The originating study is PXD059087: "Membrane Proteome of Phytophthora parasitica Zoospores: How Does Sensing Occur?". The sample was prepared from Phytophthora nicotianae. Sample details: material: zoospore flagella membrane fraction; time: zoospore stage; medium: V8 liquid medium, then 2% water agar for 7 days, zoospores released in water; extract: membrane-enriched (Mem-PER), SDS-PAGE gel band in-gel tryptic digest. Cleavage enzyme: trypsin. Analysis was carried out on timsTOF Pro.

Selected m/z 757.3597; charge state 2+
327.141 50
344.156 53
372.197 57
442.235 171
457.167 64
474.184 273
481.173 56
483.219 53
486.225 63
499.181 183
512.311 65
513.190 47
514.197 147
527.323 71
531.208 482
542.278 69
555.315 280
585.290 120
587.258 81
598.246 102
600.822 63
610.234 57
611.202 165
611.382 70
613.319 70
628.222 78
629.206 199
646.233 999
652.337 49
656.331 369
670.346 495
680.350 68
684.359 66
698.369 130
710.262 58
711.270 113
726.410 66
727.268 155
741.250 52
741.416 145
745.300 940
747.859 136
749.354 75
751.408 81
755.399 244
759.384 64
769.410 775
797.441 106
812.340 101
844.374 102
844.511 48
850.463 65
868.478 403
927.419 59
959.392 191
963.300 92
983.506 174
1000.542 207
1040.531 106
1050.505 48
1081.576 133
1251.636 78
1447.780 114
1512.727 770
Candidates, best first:
  AIAADIDVVDGPNDE | 99%
Modifications: none | Molecular formula: C63H100N16O27 | Share of listed intensity explained: 56% | Precursor neutral mass: 1512.705 Da | Specificity: one end was not made by the enzyme | Residues whose order the peaks leave open: A1-D5, P12-N13, D14-E15
What each peak is: 646.233 y6+; 745.300 y7+; 769.410 b8+; 670.346 b7+; 531.208 y5+; 868.478 b9+; 555.315 b6+; 474.184 y4+; 629.206 y6-NH3+; 959.392 y9+; 983.506 b10+; 442.235 b5+; 741.416 a8+; 1040.531 b11+; 844.374 y8+; 751.408 b8-H2O+; 1251.636 b13+; 628.222 y6-H2O+; 527.323 a6+; 850.463 b9-H2O+; 652.337 b7-H2O+; 513.190 y5-H2O+